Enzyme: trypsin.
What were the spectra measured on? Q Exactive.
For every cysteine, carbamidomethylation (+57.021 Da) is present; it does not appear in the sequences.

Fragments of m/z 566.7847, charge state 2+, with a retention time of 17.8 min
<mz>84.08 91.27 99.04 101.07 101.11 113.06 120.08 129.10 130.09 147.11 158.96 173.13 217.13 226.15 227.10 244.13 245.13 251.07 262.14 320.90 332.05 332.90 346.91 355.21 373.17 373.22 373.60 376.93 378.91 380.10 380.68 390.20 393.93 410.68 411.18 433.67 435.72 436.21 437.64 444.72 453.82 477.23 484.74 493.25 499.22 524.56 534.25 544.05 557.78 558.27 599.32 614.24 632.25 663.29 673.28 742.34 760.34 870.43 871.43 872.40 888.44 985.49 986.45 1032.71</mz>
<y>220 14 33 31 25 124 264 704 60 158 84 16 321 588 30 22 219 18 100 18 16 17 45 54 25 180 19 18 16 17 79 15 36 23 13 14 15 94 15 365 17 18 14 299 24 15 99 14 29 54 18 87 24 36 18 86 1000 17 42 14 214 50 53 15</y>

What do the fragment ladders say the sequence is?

The 2+ precursor at m/z 566.7847 corresponds to a neutral mass of 1131.555 Da.

From the C-terminus, the y series, with water plus one proton (19.018) as its origin:
y1 147.11: +128.09 = K
y2 262.14: +115.03 = D
y3 390.20: +128.06 = Q
y4 477.23: +87.03 = S
y5 534.25: +57.02 = G
y6 663.29: +129.04 = E
y7 760.34: +97.05 = P
y8 888.44: +128.10 = K
y9 985.49: +97.05 = P
Final y -> MH+: 147.07 = F

Beginning at a proton (1.007), read the b ions from the N-terminus:
b2 245.13: +244.12 = tentatively F + P, or L/I + M, order unknown
b3 373.22: +128.09 = K
b5 599.32: +226.10 = tentatively E + P, order unknown
b 871.43: +272.11 = an unresolved gap
b 986.45: +115.02 = D
Last b ion to whole peptide (MH+, less water): 128.10 = K

The assignment is FPKPEGSQDK, and calculation gives its mass as 1131.556 Da.

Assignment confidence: 99%
Ion assignments:
m/z 760.34: y(7)
m/z 129.10: y(1)-H2O
m/z 226.15: internal PK
m/z 444.72: y(8)²⁺
m/z 217.13: a(2)
m/z 493.25: y(9)²⁺
m/z 120.08: Imm-F
m/z 84.08: Imm-K-NH3
m/z 245.13: b(2)
m/z 888.44: y(8)
m/z 373.22: b(3)
m/z 147.11: y(1)
m/z 262.14: y(2)
m/z 534.25: y(5)
m/z 614.24: internal PEGSQD
m/z 742.34: y(7)-H2O
m/z 380.68: y(7)²⁺
m/z 130.09: y(1)-NH3
m/z 355.21: b(3)-H2O
m/z 558.27: prec-NH3²⁺
m/z 986.45: b(9)
m/z 985.49: y(9)
m/z 871.43: b(8)
m/z 663.29: y(6)
m/z 101.07: Imm-Q
m/z 227.10: internal PE
m/z 557.78: prec-H2O²⁺
m/z 101.11: Imm-K
m/z 499.22: internal PEGSQ
m/z 244.13: y(2)-H2O
m/z 599.32: b(5)
m/z 477.23: y(4)
m/z 870.43: y(8)-H2O
m/z 435.72: y(8)-H2O²⁺
m/z 390.20: y(3)